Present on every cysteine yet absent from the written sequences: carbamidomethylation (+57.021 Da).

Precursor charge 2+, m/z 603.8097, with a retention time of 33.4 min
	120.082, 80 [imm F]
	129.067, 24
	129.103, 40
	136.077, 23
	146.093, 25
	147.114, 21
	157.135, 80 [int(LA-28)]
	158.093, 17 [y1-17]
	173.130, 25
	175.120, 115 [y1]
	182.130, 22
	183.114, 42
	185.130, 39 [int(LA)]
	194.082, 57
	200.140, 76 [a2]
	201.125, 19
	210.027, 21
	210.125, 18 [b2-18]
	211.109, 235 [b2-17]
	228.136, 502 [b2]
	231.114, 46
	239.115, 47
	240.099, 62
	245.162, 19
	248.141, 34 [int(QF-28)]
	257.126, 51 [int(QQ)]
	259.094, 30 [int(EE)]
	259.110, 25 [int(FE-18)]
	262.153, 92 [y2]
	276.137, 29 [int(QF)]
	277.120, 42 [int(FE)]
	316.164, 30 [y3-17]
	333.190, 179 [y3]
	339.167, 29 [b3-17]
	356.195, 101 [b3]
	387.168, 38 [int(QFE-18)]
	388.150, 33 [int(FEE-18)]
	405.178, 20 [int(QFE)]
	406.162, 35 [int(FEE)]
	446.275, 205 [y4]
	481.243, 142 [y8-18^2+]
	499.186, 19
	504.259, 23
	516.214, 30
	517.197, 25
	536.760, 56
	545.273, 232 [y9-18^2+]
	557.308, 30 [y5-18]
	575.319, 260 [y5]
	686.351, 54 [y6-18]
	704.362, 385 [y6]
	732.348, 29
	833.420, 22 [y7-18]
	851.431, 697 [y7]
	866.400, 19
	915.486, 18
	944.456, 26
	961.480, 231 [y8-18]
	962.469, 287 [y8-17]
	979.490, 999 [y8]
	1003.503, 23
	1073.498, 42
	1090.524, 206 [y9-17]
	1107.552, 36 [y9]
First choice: VQQFEELASR, probability 99%
Mods: none | Elemental formula: C52H83N15O18 | Monoisotopic mass: 1205.6041 Da | Precursor error: +0.7 ppm | Explained intensity: 88% | Protein: Inner centromere protein A isoform X1 (LOC113502905, A0A7E5WIE1) | Residues: 508-517 | Taxon: Trichoplusia ni | Order not shown by the fragments: none

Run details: Material from Trichoplusia ni was analysed. Experimental condition: strain: High Five cells; material: purified recombinant human UBR4/KCMF1/CALM1 complex with copurified insect proteins; extract: HisTrap affinity and size-exclusion purification. Proteolytic enzyme: trypsin. Instrument and fragmentation method: Orbitrap Exploris 480, HCD.